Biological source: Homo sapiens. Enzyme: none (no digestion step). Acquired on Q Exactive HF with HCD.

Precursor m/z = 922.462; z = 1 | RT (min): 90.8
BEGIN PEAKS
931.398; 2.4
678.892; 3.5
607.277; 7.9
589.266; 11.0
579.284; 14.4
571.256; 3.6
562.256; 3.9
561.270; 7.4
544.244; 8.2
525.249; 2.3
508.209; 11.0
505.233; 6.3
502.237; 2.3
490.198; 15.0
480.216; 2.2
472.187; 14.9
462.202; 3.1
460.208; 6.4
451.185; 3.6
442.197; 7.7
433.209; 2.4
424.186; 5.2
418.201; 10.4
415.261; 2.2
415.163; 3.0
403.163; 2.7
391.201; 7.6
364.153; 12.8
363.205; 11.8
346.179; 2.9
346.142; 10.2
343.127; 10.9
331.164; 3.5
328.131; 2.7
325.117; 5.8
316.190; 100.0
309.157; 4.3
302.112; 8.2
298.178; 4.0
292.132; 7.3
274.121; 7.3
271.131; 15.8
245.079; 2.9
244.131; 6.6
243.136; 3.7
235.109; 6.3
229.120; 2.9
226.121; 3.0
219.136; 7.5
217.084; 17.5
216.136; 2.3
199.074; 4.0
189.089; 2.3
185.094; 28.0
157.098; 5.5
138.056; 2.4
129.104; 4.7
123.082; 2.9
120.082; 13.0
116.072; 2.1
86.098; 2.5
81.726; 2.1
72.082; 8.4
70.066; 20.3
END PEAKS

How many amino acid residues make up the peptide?
Residue count: 9.

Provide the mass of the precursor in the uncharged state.
Taking the proton mass 1.00728 off the m/z and then multiplying by 1 gives 921.455 Da.

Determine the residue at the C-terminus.
That is leucine or isoleucine (L/I).

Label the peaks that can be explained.
219.136 = y2 +SL | 316.190 = y3 +P | 415.261 = y4 +V | 217.084 = b2 +SE | 364.153 = b3 +F | 451.185 = b4 +S | 508.209 = b5 +G | 607.277 = b6 +V | 298.178 = y3-H2O | 490.198 = b5-H2O | 589.266 = b6-H2O | 189.089 = a2 | 480.216 = a5 | 579.284 = a6 | 129.104 = internal GV-CO | 157.098 = internal GV | 185.094 = internal PS | 226.121 = internal SGV-H2O | 235.109 = internal FS | 244.131 = internal SGV | 274.121 = internal FSG-H2O | 292.132 = internal FSG | 391.201 = internal FSGV | 70.066 = P immonium | 72.082 = V immonium | 86.098 = L/I immonium | 120.082 = F immonium

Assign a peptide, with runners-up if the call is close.
1. SEFSGVPSL | 99%

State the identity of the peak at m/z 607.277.
m/z 607.277 = b6; the first 6 residues (SEFSGV), charge 1+.

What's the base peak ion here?
Assignment for m/z 316.190: y3, i.e. the last 3 residues (PSL), charge 1+.